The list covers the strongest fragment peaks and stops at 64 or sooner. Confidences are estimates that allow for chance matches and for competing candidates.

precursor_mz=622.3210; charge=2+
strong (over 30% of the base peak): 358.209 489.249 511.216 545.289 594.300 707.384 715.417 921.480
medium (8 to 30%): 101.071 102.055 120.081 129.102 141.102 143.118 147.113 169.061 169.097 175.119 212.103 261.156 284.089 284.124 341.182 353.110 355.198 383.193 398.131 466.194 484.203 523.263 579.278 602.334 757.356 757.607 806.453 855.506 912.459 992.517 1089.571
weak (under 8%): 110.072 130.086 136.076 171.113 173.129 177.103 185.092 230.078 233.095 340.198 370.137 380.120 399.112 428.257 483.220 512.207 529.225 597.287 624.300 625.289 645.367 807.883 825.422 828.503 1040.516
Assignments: 147.113 (y1 +K); 261.156 (y2 +N); 358.209 (y3 +P); 489.249 (y4 +M); 602.334 (y5 +I); 715.417 (y6 +L); 828.503 (y7 +L); 529.225 (b5); 129.102 (y1-H2O); 130.086 (y1-NH3); 340.198 (y3-H2O); 341.182 (y3-NH3); 169.061 (b2-H2O); 284.089 (b3-H2O); 398.131 (b4-H2O); 399.112 (b4-NH3); 511.216 (b5-H2O); 624.300 (b6-H2O); 625.289 (b6-NH3); 102.055 (a1)
Top hit: EGDNLLIMPNK
How sure: 0.99
Elemental formula: C53H90N14O18S; Explained intensity: 40%; Neutral mass: 1242.627 Da

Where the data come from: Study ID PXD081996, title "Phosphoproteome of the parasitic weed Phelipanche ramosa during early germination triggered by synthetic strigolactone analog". Sample details: organism: Phelipanche ramosa; material: seeds. The protease here was trypsin. Spectra were acquired by HCD fragmentation; the instrument was Orbitrap Exploris 240.